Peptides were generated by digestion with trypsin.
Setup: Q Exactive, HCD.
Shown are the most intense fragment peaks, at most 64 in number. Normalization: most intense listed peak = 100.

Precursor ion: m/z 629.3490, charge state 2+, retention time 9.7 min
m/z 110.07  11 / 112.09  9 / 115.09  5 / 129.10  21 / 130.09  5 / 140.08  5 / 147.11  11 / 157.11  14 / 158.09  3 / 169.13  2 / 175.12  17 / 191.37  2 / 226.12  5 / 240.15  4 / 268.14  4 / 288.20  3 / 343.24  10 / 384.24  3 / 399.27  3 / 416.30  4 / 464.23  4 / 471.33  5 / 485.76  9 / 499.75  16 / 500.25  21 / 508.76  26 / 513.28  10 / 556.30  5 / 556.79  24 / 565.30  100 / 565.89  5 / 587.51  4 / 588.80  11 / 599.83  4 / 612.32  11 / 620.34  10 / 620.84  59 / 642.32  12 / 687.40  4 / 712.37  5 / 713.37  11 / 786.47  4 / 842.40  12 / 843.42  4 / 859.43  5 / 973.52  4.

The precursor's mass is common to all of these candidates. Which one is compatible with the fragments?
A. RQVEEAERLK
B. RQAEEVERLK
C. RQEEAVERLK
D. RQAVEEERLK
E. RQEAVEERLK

A
Matched b and y ions: 9 for A, 7 for B, 7 for C, 7 for D and 7 for E.

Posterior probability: 0.99
Marked peaks: 147.11 -> y1, 416.30 -> y3, 973.52 -> y8, 384.24 -> b3, 513.28 -> b4, 642.32 -> b5, 842.40 -> b7, 499.75 -> b8^2, 556.30 -> b9^2, 129.10 -> y1-H2O, 130.09 -> y1-NH3, 399.27 -> y3-NH3, 268.14 -> b2-NH3, 620.34 -> parent-H2O^2, 620.84 -> parent-NH3^2, 112.09 -> immonium R-NH3